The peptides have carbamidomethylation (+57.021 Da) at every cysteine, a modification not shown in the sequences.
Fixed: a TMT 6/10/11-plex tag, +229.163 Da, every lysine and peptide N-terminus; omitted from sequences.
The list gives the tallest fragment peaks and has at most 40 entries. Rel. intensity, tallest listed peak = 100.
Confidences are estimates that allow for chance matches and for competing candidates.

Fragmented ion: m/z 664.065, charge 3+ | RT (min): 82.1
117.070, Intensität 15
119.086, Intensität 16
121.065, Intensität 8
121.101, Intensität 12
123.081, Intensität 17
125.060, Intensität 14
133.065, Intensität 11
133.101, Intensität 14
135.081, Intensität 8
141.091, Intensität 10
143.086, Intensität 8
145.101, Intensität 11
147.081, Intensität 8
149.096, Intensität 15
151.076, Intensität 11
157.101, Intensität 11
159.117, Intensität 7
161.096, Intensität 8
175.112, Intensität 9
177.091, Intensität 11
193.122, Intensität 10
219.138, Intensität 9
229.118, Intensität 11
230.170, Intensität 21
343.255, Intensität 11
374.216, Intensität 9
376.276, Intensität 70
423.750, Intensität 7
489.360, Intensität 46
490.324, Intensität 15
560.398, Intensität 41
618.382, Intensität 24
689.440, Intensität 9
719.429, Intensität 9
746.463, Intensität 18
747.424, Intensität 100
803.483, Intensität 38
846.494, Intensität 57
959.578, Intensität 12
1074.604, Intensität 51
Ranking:
1) IFQEVIDLGGEAIK, 99%
Molecular formula: C86[13C]8H154N18[15N]2O26 | Monoisotopic mass: 1989.1552 Da | Intensity explained: 67% | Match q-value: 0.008 | Peptide ends: one end was not made by the enzyme
Peak labels:
747.424	b4
376.276	y1
846.494	b5
1074.604	b7
489.360	y2
560.398	y3
803.483	y6
618.382	b3
230.170	whole tag
746.463	y5
490.324	b2
959.578	b6
343.255	b1
229.118	int EV
689.440	y4
719.429	a4

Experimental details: Sample: Mus musculus. Sample details: strain: C57BL/6N; material: small intestine; extract: glycopeptide enriched (ZIC-HILIC); sex: 5 male and 5 female mice plus pooled reference in one TMT set. Digestion: trypsin. Fragment spectra were generated by HCD and measured on Orbitrap Exploris 240.